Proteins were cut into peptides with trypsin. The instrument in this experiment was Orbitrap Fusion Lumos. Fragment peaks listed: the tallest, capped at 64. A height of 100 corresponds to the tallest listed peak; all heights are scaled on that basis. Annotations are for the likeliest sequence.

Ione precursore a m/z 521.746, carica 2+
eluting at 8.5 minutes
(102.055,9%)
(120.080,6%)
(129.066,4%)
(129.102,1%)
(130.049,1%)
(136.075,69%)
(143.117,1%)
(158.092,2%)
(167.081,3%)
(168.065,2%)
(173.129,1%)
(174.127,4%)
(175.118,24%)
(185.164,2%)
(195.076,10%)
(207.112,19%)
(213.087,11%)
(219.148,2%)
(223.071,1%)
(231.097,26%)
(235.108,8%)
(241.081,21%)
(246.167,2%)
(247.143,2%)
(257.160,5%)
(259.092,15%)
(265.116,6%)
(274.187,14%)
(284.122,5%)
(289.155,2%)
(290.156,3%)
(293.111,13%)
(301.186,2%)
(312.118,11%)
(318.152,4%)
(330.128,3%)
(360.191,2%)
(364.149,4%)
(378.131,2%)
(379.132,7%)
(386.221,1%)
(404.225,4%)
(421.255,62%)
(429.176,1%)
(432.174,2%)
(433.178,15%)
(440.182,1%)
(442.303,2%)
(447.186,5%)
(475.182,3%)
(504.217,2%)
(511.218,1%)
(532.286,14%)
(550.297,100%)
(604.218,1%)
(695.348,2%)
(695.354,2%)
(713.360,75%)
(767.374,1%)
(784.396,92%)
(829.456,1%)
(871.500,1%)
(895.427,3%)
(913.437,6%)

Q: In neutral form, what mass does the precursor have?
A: Take the m/z, subtract 1.00728, multiply what remains by 2, and you get 1041.477 Da.

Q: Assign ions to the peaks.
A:
102.055	a1
120.080	imm F
136.075	imm Y
158.092	y1-NH3
175.118	y1
207.112	int. AY-CO
219.148	int. FV-CO
231.097	a2
235.108	int. AY
241.081	b2-H2O
247.143	int. FV
257.160	y2-NH3
259.092	b2
265.116	int. YE-CO
274.187	y2
293.111	int. YE
312.118	b3-H2O
330.128	b3
364.149	int. EAY
404.225	y3-NH3
421.255	y3
440.182	int. YEF
475.182	b4-H2O
511.218	int. AYEF
532.286	y4-H2O
550.297	y4
604.218	b5-H2O
695.354	y5-H2O
713.360	y5
767.374	y6-NH3
784.396	y6
895.427	y7-H2O
913.437	y7

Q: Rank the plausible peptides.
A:
  EEAYEFVR | firm, 99%

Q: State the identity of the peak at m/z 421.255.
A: At m/z 421.255: y3, corresponding to the last 3 residues (FVR), charge 1+.

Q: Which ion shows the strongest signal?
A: The ion y4 gives the peak at m/z 550.297; it corresponds to the last 4 residues (EFVR), charge 1+.

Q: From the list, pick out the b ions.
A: b2 and b3.